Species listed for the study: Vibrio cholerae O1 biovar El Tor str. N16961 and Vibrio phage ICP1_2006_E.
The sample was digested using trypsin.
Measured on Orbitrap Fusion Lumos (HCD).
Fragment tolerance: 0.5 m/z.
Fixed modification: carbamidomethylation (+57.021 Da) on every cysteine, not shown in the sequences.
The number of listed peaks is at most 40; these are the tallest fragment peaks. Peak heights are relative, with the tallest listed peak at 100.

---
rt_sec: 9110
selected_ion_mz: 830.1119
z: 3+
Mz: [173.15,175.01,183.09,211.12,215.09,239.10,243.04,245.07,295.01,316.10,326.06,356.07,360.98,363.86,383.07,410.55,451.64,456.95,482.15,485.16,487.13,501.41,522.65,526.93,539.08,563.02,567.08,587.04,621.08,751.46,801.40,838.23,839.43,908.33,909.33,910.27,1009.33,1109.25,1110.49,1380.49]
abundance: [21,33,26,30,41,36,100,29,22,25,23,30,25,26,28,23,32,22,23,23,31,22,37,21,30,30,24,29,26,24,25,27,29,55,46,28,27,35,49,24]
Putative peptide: EIIEVPFAPLDGVTVASEVEAFR, probability 90%
Modifications: none | Monoisotopic mass: 2487.2897 Da | Matched intensity: 23% | Stretches of unproven order: E1-I2, V5-V15, A16-F22
Peak assignments:
175.01,y1
215.09,a2
243.04,b2
356.07,b3
485.16,b4
908.33,y8